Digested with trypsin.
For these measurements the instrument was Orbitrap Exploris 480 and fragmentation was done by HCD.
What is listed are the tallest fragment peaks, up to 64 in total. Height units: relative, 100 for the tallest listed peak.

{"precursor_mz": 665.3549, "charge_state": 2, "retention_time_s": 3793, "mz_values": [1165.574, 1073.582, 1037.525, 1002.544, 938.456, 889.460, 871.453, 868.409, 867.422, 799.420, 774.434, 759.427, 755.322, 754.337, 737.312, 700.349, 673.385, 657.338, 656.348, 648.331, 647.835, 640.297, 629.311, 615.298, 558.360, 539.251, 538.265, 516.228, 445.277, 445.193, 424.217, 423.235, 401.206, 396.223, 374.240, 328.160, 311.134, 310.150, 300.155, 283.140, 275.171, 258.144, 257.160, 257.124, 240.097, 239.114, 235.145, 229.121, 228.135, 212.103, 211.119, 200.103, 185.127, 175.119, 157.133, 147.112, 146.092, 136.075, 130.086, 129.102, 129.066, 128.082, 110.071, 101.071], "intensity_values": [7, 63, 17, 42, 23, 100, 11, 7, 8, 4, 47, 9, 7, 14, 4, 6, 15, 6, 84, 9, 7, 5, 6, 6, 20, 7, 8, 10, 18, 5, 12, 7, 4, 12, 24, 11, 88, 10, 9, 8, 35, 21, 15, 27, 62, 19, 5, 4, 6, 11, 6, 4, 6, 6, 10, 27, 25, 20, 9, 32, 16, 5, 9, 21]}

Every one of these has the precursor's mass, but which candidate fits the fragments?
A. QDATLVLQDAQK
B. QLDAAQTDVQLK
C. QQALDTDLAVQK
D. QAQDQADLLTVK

C
Compare the matched b and y ions: 2 for A, 1 for B, 12 for C and 4 for D.

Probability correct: 99%
Peak identities:
  101.071 a1
  129.102 y1-H2O
  130.086 y1-NH3
  147.112 y1
  157.133 int AL-CO
  185.127 int AL
  200.103 int QA
  228.135 int VQ
  239.114 b2-H2O
  240.097 b2-NH3
  257.124 b2
  257.160 y2-H2O
  258.144 y2-NH3
  275.171 y2
  300.155 int ALD
  310.150 b3-H2O
  311.134 b3-NH3
  328.160 b3
  374.240 y3
  423.235 b4-H2O
  424.217 b4-NH3
  445.193 int LDTD
  445.277 y4
  538.265 b5-H2O
  558.360 y5
  640.297 b6-NH3
  656.348 precursor-H2O(2+)
  673.385 y6
  754.337 b7-H2O
  755.322 b7-NH3
  774.434 y7
  867.422 b8-H2O
  868.409 b8-NH3
  871.453 y8-H2O
  889.460 y8
  938.456 b9-H2O
  1002.544 y9
  1037.525 b10-H2O
  1073.582 y10
  1165.574 b11-H2O